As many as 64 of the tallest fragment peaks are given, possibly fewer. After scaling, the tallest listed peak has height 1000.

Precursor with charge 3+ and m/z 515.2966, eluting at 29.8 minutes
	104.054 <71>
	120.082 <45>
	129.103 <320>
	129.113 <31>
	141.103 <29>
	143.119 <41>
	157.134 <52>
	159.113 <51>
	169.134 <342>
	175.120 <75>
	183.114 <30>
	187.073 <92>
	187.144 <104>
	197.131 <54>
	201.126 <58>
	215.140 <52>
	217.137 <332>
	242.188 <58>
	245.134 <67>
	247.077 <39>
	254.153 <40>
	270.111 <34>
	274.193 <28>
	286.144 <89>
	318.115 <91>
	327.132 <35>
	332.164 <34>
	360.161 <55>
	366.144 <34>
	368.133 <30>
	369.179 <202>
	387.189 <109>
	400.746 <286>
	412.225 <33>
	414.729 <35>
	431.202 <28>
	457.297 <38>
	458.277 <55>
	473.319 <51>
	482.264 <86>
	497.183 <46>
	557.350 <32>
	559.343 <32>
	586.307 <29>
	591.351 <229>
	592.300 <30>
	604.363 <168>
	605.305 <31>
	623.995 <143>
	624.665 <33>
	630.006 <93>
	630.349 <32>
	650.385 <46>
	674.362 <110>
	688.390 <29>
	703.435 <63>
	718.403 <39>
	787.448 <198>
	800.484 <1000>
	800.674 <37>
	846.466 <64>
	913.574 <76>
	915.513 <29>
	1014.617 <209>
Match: IMDAVTIPVMAKVR (99%)
Modified residues: none; Elemental formula: C68H122N18O18S2; Theoretical neutral mass: 1542.8626 Da; Error: +3.5 ppm; Matched intensity: 61%; Bond coverage: 11 of 13; Precursor neutral mass: 1542.868 Da
Ions assigned: {"y7": 800.484, "internal PV-CO": 169.134, "a2": 217.137, "y7++": 400.746, "y9": 1014.617, "y5": 604.363, "internal DAVT": 387.189, "internal TI-CO": 187.144, "internal DA": 187.073, "internal MDA": 318.115, "internal DAV": 286.144, "y8": 913.574, "y1": 175.120, "imm. M": 104.054, "b2": 245.134, "y6": 703.435, "internal VT": 201.126, "b3": 360.161, "internal PV": 197.131, "internal TI": 215.140, "y4": 473.319, "y12++": 650.385, "internal MD": 247.077, "y8++": 457.297, "a3": 332.164, "y10++": 557.350, "imm. R": 129.113, "internal VT-H2O": 183.114, "y2": 274.193, "b4": 431.202}

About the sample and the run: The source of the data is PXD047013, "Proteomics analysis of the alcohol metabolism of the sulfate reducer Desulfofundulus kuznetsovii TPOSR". The sample originates from Desulfofundulus sp. TPOSR. Sample conditions: strain: TPOSR (DSM 110707); genome: GCF_011393055.1; material: cells; treatment: lactate (20 mM) as electron donor; time: mid-exponential phase. Proteolytic enzyme: trypsin. MS2 spectra: HCD, acquired on Orbitrap Exploris 480.